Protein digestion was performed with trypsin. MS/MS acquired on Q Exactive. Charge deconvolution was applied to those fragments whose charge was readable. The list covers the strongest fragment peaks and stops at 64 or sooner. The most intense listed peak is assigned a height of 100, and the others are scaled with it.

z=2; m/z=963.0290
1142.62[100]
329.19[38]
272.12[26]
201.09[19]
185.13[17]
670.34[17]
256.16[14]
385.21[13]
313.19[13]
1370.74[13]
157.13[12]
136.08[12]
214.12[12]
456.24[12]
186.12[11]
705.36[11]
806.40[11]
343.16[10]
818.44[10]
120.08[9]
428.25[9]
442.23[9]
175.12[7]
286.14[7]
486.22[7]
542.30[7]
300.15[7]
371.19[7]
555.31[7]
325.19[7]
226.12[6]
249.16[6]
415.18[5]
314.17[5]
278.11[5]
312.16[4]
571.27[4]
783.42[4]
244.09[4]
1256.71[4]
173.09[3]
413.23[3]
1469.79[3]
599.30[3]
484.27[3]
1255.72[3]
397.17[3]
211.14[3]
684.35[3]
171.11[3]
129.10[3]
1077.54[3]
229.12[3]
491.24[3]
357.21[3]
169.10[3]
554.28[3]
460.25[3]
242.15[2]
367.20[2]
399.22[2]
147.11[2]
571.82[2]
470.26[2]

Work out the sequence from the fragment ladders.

Precursor (2+) at m/z 963.0290: neutral mass 1924.043 Da.

y ladder from the C-terminus, baseline water + proton = 19.018:
y1 175.12: +156.10 = R
y3 329.19: +154.07 = a mass that would fit G + P
y4 428.25: +99.06 = V
y5 542.30: +114.05 = N
y6 705.36: +163.06 = Y
y7 818.44: +113.08 = L/I
y? 1142.62: +324.18 = a gap, not read here
y? 1370.74: +228.12 = a mass that would fit D + L/I, or E + V
Step from the final y ion to the whole peptide (MH+): 554.31 = a gap, not read here

b ladder, starting at 1.007 for a proton, read from the N-terminus:
b2 185.13: +184.12 = a mass that would fit A + L/I
b3 256.16: +71.03 = A
b4 385.21: +129.05 = E
b5 456.24: +71.03 = A
b6 555.31: +99.07 = V
b7 670.34: +115.03 = D
b8 783.42: +113.08 = L/I

Sequence with mass gaps: [184.12]AEAVDL[324.18]LYNV[154.07]R. Any L could be I.

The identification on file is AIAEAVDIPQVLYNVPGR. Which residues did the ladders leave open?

Gap 184.12 -> AI (184.121)
Gap 324.18 -> PQV (324.180)
Gap 154.07 -> PG (154.074)
Peptide mass: 1924.042 Da (calculated).

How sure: very strong
Fragment matches:
  1142.62 y10
  329.19 y3
  272.12 internal AEA
  201.09 internal AE
  185.13 b2
  670.34 b7
  256.16 b3
  385.21 b4
  1370.74 y12
  157.13 a2
  136.08 immonium Y
  214.12 internal NV
  456.24 b5
  186.12 internal NV-CO
  705.36 y6
  818.44 y7
  428.25 y4
  175.12 y1
  286.14 internal AVD
  542.30 y5
  300.15 internal EAV
  371.19 internal AEAV
  555.31 b6
  325.19 internal PQV
  226.12 internal PQ
  415.18 internal EAVD
  278.11 internal YN
  312.16 y3-NH3
  783.42 b8
  173.09 internal AE-CO
  211.14 internal IP
  171.11 internal AV
  229.12 internal DI
  357.21 a4
  367.20 b4-H2O
  399.22 internal AVDI
  571.82 y10++